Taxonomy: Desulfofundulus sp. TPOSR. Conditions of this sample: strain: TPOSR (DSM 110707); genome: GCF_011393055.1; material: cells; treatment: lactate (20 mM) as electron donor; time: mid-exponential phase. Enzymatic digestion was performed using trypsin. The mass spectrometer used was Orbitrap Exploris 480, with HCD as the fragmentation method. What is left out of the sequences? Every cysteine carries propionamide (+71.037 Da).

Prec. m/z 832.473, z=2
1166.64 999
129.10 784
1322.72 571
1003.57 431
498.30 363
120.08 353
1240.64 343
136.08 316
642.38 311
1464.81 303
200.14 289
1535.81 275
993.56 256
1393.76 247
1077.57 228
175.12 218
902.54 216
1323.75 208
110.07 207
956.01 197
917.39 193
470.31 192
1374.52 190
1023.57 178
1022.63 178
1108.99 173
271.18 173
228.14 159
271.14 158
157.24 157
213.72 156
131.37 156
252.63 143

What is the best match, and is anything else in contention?
KAAAGVYTFLPLAWR (prob. 0.99)

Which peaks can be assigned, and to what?
175.12 y1 +R, 642.38 y5, 1003.57 y8 +TFL, 1166.64 y9 +Y, 1322.72 y11 +GV, 1393.76 y12 +A, 1464.81 y13 +A, 1535.81 y14 +A, 200.14 b2 +KA, 271.18 b3 +A, 498.30 b6 +AGV, 470.31 a6, 228.14 internal AGV, 120.08 immonium F, 136.08 immonium Y

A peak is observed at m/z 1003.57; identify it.
The ion observed at m/z 1003.57 is y8. It represents the last 8 residues (TFLPLAWR), charge 1+.

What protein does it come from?
Proline--tRNA ligase (proS, A0A6N7IQY8, Desulfofundulus thermobenzoicus), residues 34 to 48; it is shared, with other genes numbering 1.

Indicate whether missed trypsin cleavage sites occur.
The missed-cleavage count is 1, with no cut after K1.

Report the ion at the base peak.
The ion observed at m/z 1166.64 is y9. It represents the last 9 residues (YTFLPLAWR), charge 1+.